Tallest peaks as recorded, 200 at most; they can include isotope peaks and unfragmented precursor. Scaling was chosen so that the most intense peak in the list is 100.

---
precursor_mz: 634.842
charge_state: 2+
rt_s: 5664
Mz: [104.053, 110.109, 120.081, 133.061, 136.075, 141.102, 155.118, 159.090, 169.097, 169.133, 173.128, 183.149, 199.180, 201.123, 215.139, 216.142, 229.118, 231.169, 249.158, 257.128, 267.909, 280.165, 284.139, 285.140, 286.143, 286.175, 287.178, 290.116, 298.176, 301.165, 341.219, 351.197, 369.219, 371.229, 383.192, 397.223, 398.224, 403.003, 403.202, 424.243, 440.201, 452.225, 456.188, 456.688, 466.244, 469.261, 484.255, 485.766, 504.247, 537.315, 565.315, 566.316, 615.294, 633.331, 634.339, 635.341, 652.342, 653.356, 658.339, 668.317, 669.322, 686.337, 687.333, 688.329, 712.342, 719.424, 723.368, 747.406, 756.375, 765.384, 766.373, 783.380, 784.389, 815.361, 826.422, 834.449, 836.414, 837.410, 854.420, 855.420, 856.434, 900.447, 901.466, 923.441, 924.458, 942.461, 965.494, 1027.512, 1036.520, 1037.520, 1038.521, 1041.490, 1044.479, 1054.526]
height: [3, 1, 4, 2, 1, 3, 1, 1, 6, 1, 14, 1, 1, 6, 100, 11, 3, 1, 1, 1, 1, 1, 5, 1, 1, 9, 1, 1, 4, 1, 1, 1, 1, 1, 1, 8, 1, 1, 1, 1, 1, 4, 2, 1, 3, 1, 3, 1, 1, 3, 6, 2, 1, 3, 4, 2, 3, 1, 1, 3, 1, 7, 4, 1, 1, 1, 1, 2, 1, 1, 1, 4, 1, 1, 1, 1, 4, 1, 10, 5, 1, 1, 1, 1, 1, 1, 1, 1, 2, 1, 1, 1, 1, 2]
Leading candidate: SLPAPWLSMAPV - almost certain
Modifications: none
Calculated mass: 1267.6635 Da
Explained intensity: 66%
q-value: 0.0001
Protein match: Alpha-1B-glycoprotein (A1BG, P04217)
Residues: 115-126
Protein's organism: Homo sapiens
Neutral mass: 1267.669 Da
Termini: one end was not made by the enzyme
Order taken from the database: S1-L2, A4-W6, S8-M9, P11-V12
Peak identities: 104.05 -> imm. M; 141.10 -> int(PA-CO); 159.09 -> imm. W; 169.10 -> int(PA); 173.13 -> a2; 201.12 -> b2; 215.14 -> y2; 216.14 -> y2 isotope; 280.17 -> b3-H2O; 284.14 -> int(PW); 285.14 -> int(PW) isotope; 286.18 -> y3; 287.18 -> y3 isotope; 290.12 -> int(SMA); 298.18 -> b3; 397.22 -> int(PWL); 398.22 -> int(PWL) isotope; 403.20 -> int(LSMA); 452.23 -> int(PAPW); 484.26 -> int(PWLS); 504.25 -> y5; 565.32 -> int(PAPWL); 566.32 -> int(PAPWL) isotope; 615.29 -> int(PWLSM); 652.34 -> b6; 834.45 -> b8-H2O; 965.49 -> b9-H2O; 1036.52 -> b10-H2O; 1037.52 -> b10-H2O isotope; 1038.52 -> b10-H2O 2nd isotope

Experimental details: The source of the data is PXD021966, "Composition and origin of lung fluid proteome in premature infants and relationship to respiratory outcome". This one is from Homo sapiens. The sample: material: tracheal aspirate; clinical group: intubated premature infant with lung injury. The peptides result from digestion with trypsin. Setup: Q Exactive, HCD.